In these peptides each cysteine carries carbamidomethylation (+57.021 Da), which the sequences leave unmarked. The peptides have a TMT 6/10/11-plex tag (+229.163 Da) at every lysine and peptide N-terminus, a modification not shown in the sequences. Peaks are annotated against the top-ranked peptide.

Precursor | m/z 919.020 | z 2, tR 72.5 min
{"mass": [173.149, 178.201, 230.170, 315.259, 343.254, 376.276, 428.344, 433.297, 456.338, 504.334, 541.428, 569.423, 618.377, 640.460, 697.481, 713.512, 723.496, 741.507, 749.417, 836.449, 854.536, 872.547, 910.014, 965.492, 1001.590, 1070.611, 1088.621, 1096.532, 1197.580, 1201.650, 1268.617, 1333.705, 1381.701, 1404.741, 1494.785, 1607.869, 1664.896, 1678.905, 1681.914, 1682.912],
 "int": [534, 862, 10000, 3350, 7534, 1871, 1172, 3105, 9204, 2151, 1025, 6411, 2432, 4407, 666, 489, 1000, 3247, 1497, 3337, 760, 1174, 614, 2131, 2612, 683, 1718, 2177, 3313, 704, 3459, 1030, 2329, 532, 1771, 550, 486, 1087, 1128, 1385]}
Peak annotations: 376.276 -> y1 +K, 433.297 -> y2 +G, 504.334 -> y3 +A, 618.377 -> y4 +N, 749.417 -> y5 +M, 836.449 -> y6 +S, 965.492 -> y7 +E, 1096.532 -> y8 +M, 1197.580 -> y9 +T, 1268.617 -> y10 +A, 1381.701 -> y11 +L, 1494.785 -> y12 +L, 343.254 -> b1 +L, 456.338 -> b2 +L, 569.423 -> b3 +L, 640.460 -> b4 +A, 741.507 -> b5 +T, 872.547 -> b6 +M, 1001.590 -> b7 +E, 1088.621 -> b8 +S, 1333.705 -> b10 +MN, 1404.741 -> b11 +A, 723.496 -> b5-H2O, 854.536 -> b6-H2O, 1070.611 -> b8-H2O, 1201.650 -> b9-H2O, 315.259 -> a1, 428.344 -> a2, 541.428 -> a3, 713.512 -> a5, 910.014 -> p-H2O++, 230.170 -> whole tag
Top candidate: LLLATMESMNAGK
Probability: 99%
Mods: only the fixed ones
Formula: C74[13C]8H143N17[15N]2O23S2
Theoretical neutral mass: 1836.0255 Da
Matched intensity: 93%
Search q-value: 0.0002
From protein: Aldehyde dehydrogenase, cytosolic 1 (Aldh1a7, O35945)
Location: 101-113
Taxon: Mus musculus

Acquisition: Taxon: Mus musculus. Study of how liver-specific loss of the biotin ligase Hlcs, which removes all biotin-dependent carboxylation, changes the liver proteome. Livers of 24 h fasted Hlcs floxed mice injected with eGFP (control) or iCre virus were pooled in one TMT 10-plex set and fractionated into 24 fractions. Conditions of this sample: run type: fraction series; material: liver; genotype: Hlcs floxed; time: 24 h fasted; tmt mix: eGFP-injected control and iCre-injected Hlcs liver knockout; fraction: 24. The protease used was trypsin. Mass spectrometer Orbitrap Fusion Lumos, fragmentation HCD.